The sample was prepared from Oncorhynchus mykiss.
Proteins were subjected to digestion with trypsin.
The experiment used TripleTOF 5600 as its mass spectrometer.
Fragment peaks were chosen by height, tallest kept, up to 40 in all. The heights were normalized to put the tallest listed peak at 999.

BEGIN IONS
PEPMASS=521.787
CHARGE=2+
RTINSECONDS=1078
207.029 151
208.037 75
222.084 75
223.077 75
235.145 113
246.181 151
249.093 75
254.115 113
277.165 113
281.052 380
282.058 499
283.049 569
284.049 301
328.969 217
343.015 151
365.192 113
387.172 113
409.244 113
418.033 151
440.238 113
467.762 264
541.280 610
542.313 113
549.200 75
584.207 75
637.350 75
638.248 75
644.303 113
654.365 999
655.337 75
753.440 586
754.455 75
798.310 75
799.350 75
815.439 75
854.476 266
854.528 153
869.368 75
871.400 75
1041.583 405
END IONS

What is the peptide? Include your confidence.
TSTVLTQHR (prob. 0.99)

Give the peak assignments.
440.238 y3 +QHR, 541.280 y4 +T, 654.365 y5 +L, 753.440 y6 +V, 854.476 y7 +T, 637.350 y5-NH3